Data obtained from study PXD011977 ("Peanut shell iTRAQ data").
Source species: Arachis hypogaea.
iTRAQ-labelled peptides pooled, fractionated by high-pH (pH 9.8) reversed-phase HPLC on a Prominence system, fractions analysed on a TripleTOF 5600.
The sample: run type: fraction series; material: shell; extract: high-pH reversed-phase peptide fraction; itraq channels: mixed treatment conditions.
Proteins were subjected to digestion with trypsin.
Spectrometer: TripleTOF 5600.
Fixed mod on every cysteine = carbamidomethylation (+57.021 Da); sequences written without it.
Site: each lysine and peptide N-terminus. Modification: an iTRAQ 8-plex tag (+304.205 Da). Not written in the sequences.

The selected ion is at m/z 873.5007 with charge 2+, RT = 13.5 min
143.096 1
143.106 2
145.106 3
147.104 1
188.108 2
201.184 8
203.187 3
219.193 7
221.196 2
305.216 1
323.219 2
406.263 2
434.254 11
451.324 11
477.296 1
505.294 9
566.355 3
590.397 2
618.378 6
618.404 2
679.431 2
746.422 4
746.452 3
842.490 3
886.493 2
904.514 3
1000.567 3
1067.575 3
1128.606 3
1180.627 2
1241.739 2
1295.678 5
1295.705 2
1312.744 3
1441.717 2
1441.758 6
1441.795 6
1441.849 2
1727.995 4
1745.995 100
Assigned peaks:
305.216	tag ion
406.263	a1
434.254	b1
451.324	y1
477.296	a2
505.294	b2
566.355	y2
618.378	b3
679.431	y3
746.422	b4
842.490	y4
886.493	b6-H2O
904.514	b6
1000.567	y6
1067.575	b7
1128.606	y7
1295.678	b9
1295.705	y9-NH3
1312.744	y9
1745.995	parent
Proposed sequence: EAIQGTYIDK
P(correct): 99%
Mods: only the fixed ones
Matched intensity: 75%
Bond coverage: 8 of 9
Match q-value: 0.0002
Neutral mass: 1744.987 Da